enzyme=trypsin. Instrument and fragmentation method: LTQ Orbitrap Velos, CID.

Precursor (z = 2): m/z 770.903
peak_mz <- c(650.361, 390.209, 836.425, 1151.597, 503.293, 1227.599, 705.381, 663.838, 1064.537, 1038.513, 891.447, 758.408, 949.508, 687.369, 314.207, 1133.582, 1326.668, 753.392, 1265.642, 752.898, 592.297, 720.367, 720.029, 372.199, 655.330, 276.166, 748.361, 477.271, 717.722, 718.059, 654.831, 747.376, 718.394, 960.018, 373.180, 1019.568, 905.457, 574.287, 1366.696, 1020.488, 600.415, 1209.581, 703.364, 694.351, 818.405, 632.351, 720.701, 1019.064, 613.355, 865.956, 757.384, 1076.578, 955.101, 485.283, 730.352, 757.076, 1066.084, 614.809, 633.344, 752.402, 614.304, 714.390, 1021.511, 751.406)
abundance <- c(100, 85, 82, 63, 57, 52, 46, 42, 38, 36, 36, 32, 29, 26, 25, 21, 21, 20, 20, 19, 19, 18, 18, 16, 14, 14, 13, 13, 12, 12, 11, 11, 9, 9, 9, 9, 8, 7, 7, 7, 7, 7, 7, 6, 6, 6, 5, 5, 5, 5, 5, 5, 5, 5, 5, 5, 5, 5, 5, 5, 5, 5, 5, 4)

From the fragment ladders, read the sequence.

With m/z 770.903 and charge 2+, the precursor has a neutral mass of 1539.791 Da.

y series | from C-terminus | start H2O + H+ (19.018):
y2 276.166: +257.148 = a gap that could be E + K, or R + T
y3 390.209: +114.043 = N
y4 503.293: +113.084 = L/I
y5 650.361: +147.068 = F
y(n) 836.425: +186.064 = a gap that could be W, or A + D, or E + G
y(n) 949.508: +113.083 = L/I
y(n) 1064.537: +115.029 = D
y(n) 1227.599: +163.062 = Y
y(n) 1326.668: +99.069 = V
The gap from the last y ion to the whole peptide (MH+) is 214.13, which corresponds to a gap that could be L/I + T

From a start of one proton (1.007), the b ions read from the N-terminal end:
b(n) 314.207: +313.200 = unidentified residues
b(n) 477.271: +163.064 = Y
b(n) 592.297: +115.026 = D
b(n) 705.381: +113.084 = L/I
b(n) 891.447: +186.066 = a gap that could be W, or A + D, or E + G
b(n) 1038.513: +147.066 = F
b(n) 1151.597: +113.084 = L/I
b(n) 1265.642: +114.045 = N
b(n) 1366.696: +101.054 = T
What remains between the final b ion and the whole peptide (MH+, less water)? 156.09 = R

These singly charged ions give only part of the sequence: [214.13 Da]VYDL[186.066 Da]FLNTR. Mass does not tell L from I, so L stands for either.

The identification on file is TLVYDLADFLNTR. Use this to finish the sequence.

- TL: calculated 214.132, observed 214.13
- AD: calculated 186.064, observed 186.066
Whole peptide: calculated 1539.793 Da, measured 1539.791.

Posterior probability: 99%
Interpreted peaks: y2 at 276.17, b3 at 314.21, y3-H2O at 372.20, y3-NH3 at 373.18, y3 at 390.21, b4 at 477.27, y4-H2O at 485.28, y4 at 503.29, b5-H2O at 574.29, b5 at 592.30, y10²⁺ at 614.30, y10²⁺ M+1 at 614.81, y5-H2O at 632.35, y5 at 650.36, y11-H2O²⁺ at 654.83, y11-NH3²⁺ at 655.33, y11²⁺ at 663.84, b6-H2O at 687.37, b6 at 705.38, y6-H2O at 747.38, y6-NH3 at 748.36, b7-H2O at 758.41, y7 at 836.43, b8 at 891.45, y8 at 949.51, b9 at 1038.51, y9 at 1064.54, b10-H2O at 1133.58, b10 at 1151.60, y10-H2O at 1209.58, y10 at 1227.60, b11 at 1265.64, y11 at 1326.67, b12 at 1366.70